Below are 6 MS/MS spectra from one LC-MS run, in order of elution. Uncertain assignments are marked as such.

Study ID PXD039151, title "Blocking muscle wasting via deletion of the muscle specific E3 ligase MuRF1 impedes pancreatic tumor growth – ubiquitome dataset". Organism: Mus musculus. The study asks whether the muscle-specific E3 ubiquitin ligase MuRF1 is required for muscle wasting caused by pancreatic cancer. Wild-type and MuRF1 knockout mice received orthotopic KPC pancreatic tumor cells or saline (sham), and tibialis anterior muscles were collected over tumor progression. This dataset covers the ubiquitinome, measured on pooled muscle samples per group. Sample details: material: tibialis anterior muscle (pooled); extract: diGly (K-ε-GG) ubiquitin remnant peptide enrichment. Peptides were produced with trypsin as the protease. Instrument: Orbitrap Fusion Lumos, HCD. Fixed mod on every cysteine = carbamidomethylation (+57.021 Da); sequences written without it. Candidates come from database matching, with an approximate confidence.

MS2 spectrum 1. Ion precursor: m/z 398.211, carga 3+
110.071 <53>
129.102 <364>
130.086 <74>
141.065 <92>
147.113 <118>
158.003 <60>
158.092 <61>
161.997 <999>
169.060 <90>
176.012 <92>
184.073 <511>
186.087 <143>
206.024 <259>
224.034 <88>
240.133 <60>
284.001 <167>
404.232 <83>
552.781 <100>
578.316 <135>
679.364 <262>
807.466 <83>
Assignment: ANAEKTSGSSIK
Confidence: strong, 90%
Alternatives: -
Formula: C48H85N15O20
Share of listed intensity explained: 39%
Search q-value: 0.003
Organism: Mus musculus
What each peak is:
147.113  y1
578.316  y6
679.364  y7
807.466  y8
404.232  y8²⁺
186.087  b2
129.102  y1-H2O
130.086  y1-NH3
552.781  y11-NH3²⁺
169.060  b2-NH3
158.092  a2

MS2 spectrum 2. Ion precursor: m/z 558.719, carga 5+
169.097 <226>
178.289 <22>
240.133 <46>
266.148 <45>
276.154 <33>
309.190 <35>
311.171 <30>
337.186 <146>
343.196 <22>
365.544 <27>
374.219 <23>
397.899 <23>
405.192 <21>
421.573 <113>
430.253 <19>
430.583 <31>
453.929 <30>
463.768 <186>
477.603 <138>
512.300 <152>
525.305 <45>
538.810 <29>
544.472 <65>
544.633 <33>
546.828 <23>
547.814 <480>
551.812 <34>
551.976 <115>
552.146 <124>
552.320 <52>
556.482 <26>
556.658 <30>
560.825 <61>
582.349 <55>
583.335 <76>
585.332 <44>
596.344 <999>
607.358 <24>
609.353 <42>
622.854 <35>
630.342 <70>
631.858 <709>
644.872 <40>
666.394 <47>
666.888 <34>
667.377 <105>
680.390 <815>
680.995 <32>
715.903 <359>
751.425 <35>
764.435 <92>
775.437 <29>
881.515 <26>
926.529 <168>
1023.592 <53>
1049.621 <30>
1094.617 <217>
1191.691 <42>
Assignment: KDVK[GG]KPAAAPAPAPAPAPAPAKPKEEK
Confidence: moderate, 75%
Alternatives: K[GG]DVKKPAAAPAPAPAPAPAPAKPKEEK, very weak, 10%; KDVKK[GG]PAAAPAPAPAPAPAPAKPKEEK, very weak, 10%
These differ only in where the modification sits.
Organism: Mus musculus
What each peak is for the leading candidate:
276.154  y2
630.342  y5
926.529  y8
463.768  y8²⁺
1094.617  y10
547.814  y10²⁺
365.544  y10³⁺
583.335  y11²⁺
631.858  y12²⁺
421.573  y12³⁺
667.377  y13²⁺
715.903  y14²⁺
477.603  y14³⁺
751.425  y15²⁺
343.196  b3
585.332  b4
881.515  b7
1023.592  b9
512.300  b9²⁺
560.825  b10²⁺
374.219  b10³⁺
1191.691  b11
596.344  b11²⁺
397.899  b11³⁺
644.872  b12²⁺
430.253  b12³⁺
680.390  b13²⁺
453.929  b13³⁺
764.435  b15²⁺
538.810  y10-H2O²⁺
622.854  y12-H2O²⁺
169.097  internal PA
240.133  internal PAA
266.148  internal PAP
311.171  internal PAAA
337.186  internal APAP

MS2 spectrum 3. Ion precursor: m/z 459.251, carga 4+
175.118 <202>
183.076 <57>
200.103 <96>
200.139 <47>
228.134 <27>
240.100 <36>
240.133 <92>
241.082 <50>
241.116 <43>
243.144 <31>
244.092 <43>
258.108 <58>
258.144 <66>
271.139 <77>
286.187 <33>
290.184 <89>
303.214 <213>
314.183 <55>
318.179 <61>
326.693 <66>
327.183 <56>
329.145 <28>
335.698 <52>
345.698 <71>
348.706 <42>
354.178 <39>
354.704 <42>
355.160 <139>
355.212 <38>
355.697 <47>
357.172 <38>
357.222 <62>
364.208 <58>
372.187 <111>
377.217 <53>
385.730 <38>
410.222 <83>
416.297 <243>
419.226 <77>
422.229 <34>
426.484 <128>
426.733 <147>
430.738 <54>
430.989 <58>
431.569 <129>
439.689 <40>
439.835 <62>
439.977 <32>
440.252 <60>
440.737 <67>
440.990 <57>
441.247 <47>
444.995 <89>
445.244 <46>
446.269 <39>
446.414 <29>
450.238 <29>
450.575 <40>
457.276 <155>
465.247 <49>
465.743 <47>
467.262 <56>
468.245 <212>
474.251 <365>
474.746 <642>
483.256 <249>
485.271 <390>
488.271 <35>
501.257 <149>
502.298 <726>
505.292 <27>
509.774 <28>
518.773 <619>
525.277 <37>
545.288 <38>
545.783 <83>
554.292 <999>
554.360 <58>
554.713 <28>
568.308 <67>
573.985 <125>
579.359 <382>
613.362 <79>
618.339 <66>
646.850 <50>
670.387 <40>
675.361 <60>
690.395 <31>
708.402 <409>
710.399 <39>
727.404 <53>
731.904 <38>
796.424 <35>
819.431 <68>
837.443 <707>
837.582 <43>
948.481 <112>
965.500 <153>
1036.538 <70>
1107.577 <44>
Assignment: KENLK[GG]AAQEEYIKR
Confidence: very strong, 99%
Alternatives: -
Formula: C79H132N24O26
Share of listed intensity explained: 71%
Organism: Mus musculus
What each peak is:
175.118  y1
303.214  y2
416.297  y3
579.359  y4
290.184  y4²⁺
708.402  y5
354.704  y5²⁺
837.443  y6
419.226  y6²⁺
965.500  y7
483.256  y7²⁺
1036.538  y8
518.773  y8²⁺
1107.577  y9
554.292  y9²⁺
675.361  y10²⁺
450.575  y10³⁺
731.904  y11²⁺
488.271  y11³⁺
258.144  b2
372.187  b3
485.271  b4
727.404  b5
364.208  b5²⁺
286.187  y2-NH3
200.139  y3-NH3²⁺
690.395  y5-H2O
345.698  y5-H2O²⁺
819.431  y6-H2O
410.222  y6-H2O²⁺
948.481  y7-NH3
474.251  y7-H2O²⁺
474.746  y7-NH3²⁺
545.288  y9-H2O²⁺
545.783  y9-NH3²⁺
240.133  b2-H2O
241.116  b2-NH3
354.178  b3-H2O
355.160  b3-NH3
467.262  b4-H2O
468.245  b4-NH3
355.697  b5-NH3²⁺
426.733  b7-NH3²⁺
457.276  a4
200.103  internal AQ
228.134  internal NL
240.100  internal QE-H2O
244.092  internal EN
258.108  internal QE
271.139  internal AAQ
314.183  internal K[GG]A
329.145  internal AQE

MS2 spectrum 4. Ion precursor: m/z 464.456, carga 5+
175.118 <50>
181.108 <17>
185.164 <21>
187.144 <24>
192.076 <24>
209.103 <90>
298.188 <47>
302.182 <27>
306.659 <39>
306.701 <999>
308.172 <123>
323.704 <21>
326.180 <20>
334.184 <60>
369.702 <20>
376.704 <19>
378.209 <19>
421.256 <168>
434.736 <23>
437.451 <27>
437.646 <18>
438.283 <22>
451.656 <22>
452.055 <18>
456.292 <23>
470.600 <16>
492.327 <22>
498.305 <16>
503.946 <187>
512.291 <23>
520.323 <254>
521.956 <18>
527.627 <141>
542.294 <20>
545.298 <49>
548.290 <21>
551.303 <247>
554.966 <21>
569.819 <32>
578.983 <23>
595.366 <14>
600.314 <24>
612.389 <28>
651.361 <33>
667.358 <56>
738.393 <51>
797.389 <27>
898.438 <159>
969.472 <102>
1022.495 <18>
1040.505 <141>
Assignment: AHVIVM[Oxidation]AATNRPNSIDPALRR
Confidence: very strong, 99%
Alternatives: -
Formula: C98H168N34O29S
Share of listed intensity explained: 73%
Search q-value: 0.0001
Organism: Mus musculus
What each peak is:
175.118  y1
612.389  y5
306.701  y5²⁺
569.819  y10²⁺
503.946  y13³⁺
527.627  y14³⁺
551.303  y15³⁺
600.314  y16³⁺
209.103  b2
308.172  b3
421.256  b4
520.323  b5
667.358  b6
334.184  b6²⁺
738.393  b7
369.702  b7²⁺
595.366  y5-NH3
298.188  y5-NH3²⁺
512.291  y9-H2O²⁺
181.108  a2
492.327  a5
451.656  precursor-CH4SO⁵⁺
438.283  internal PALR

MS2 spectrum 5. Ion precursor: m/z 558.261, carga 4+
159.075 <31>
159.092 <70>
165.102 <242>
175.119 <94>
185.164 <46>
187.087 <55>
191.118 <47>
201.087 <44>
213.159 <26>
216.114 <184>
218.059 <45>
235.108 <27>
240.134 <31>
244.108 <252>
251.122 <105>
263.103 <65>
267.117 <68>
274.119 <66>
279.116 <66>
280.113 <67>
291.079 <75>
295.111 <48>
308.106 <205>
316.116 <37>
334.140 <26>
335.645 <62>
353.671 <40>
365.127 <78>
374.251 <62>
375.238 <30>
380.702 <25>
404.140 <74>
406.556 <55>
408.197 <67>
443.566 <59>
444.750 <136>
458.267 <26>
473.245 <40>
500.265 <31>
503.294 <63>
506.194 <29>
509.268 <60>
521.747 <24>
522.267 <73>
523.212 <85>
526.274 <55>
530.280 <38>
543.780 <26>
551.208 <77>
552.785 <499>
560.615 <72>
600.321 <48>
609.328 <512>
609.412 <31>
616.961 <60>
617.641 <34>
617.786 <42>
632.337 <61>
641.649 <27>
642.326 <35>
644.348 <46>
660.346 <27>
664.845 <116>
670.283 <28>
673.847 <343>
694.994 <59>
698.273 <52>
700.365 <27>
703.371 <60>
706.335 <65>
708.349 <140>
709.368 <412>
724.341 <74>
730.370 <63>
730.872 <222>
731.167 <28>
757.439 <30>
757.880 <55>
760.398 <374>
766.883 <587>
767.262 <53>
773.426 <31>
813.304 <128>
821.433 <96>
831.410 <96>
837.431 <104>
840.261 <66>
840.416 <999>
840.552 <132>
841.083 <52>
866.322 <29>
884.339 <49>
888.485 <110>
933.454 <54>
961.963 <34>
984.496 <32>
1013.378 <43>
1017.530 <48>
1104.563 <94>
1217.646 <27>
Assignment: FCGWFDAELSEKGAEEAKR
Confidence: very strong, 99%
Alternatives: -
Formula: C98H144N26O32S
Share of listed intensity explained: 71%
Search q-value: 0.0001
Organism: Mus musculus
What each peak is:
175.119  y1
374.251  y3
503.294  y4
632.337  y5
703.371  y6
760.398  y7
380.702  y7²⁺
888.485  y8
444.750  y8²⁺
1017.530  y9
509.268  y9²⁺
1104.563  y10
552.785  y10²⁺
1217.646  y11
609.328  y11²⁺
406.556  y11³⁺
673.847  y12²⁺
709.368  y13²⁺
473.245  y13³⁺
766.883  y14²⁺
840.416  y15²⁺
560.615  y15³⁺
933.454  y16²⁺
961.963  y17²⁺
641.649  y17³⁺
694.994  y18³⁺
308.106  b2
365.127  b3
551.208  b4
698.273  b5
813.304  b6
884.339  b7
1013.378  b8
500.265  y9-H2O²⁺
543.780  y10-H2O²⁺
600.321  y11-H2O²⁺
664.845  y12-H2O²⁺
700.365  y13-H2O²⁺
757.880  y14-H2O²⁺
831.410  y15-H2O²⁺
866.322  b7-H2O
280.113  a2
523.212  a4
670.283  a5
201.087  internal AE
216.114  internal GW-CO
218.059  internal CG
235.108  internal FD-CO
244.108  internal GW
263.103  internal FD
316.116  internal DAE
334.140  internal FDA
404.140  internal CGW
159.092  immonium W

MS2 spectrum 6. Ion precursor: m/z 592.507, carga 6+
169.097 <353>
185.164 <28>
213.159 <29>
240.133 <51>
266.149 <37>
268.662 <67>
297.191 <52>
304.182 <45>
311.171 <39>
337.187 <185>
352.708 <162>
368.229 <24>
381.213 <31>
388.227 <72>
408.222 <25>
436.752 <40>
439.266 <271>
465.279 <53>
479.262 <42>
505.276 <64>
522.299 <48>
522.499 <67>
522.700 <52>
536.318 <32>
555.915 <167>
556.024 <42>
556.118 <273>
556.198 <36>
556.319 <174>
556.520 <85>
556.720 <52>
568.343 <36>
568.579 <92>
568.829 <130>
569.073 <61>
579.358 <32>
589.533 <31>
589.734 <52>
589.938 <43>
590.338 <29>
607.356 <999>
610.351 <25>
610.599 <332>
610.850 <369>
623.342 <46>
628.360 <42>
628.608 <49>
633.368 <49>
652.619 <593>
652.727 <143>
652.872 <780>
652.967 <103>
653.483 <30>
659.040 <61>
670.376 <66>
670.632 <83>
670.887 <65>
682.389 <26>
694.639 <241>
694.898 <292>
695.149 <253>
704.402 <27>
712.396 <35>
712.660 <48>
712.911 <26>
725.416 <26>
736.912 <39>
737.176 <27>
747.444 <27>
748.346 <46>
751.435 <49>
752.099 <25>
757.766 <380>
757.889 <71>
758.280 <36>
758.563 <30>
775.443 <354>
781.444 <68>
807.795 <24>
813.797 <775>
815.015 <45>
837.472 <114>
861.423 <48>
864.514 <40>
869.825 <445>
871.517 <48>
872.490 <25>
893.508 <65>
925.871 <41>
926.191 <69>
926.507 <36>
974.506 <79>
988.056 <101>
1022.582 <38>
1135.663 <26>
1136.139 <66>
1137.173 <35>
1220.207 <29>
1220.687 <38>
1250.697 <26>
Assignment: KPAAAPAPAPAPAPAPAKPKEEKIDLSAIKIEFSK
Confidence: very strong, 98%
Alternatives: -
Formula: C164H269N41O46
Share of listed intensity explained: 51%
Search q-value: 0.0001
Organism: Mus musculus
What each peak is:
381.213  y3
623.342  y5
751.435  y6
864.514  y7
1022.582  y9
1135.663  y10
568.343  y10²⁺
1250.697  y11
682.389  y12²⁺
988.056  y17²⁺
659.040  y17³⁺
725.416  y19³⁺
1136.139  y20²⁺
757.766  y20³⁺
781.444  y21³⁺
1220.207  y22²⁺
813.797  y22³⁺
837.472  y23³⁺
869.825  y24³⁺
893.508  y25³⁺
925.871  y26³⁺
297.191  b3
368.229  b4
439.266  b5
536.318  b6
268.662  b6²⁺
607.356  b7
304.182  b7²⁺
704.402  b8
352.708  b8²⁺
775.443  b9
388.227  b9²⁺
872.490  b10
436.752  b10²⁺
556.319  b13²⁺
590.338  b7-NH3
926.507  b11-NH3
579.358  a7
747.444  a9
169.097  internal PA
240.133  internal PAA
266.149  internal PAP
311.171  internal PAAA
337.187  internal APAP
408.222  internal PAAAP
465.279  internal PAPAK
479.262  internal PAAAPA
505.276  internal PAPAPA